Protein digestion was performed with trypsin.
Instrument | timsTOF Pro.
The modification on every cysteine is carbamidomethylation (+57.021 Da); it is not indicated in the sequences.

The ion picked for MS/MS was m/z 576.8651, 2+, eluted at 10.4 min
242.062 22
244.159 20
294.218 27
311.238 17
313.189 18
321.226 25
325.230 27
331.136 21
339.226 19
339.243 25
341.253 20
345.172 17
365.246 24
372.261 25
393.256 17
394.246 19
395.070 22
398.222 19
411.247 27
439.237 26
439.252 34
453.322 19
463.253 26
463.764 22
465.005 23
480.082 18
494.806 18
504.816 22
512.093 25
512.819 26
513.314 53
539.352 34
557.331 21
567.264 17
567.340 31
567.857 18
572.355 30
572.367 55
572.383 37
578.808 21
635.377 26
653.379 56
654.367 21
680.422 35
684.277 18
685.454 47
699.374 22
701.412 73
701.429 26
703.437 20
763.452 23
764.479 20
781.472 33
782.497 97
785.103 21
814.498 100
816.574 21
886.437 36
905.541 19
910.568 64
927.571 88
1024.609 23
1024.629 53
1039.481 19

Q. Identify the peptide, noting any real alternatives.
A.
1. KPILDITKPK: 0.99

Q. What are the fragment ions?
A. y2+ at 244.159, a3+ at 311.238, b3-H2O+ at 321.226, b3+ at 339.243, y3+ at 372.261, int PILD at 439.252, b9-H2O++ at 494.806, y9++ at 512.819, a5+ at 539.352, b5+ at 567.340, prec-H2O++ at 567.857, int PILDIT at 653.379, b6+ at 680.422, y6+ at 701.412, b7-H2O+ at 763.452, b7+ at 781.472, y7+ at 814.498, y8-NH3+ at 910.568, y8+ at 927.571, y9+ at 1024.629

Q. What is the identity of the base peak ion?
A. m/z: 814.498 | Ion: y7+ | Description: the last 7 residues (LDITKPK), charge 1+

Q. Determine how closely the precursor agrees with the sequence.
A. The theoretical m/z is 576.8712, which gives an error of -10.5 ppm.

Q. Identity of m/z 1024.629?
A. The peak at m/z 1024.629 is the ion y9+, which here means the last 9 residues (PILDITKPK), charge 1+.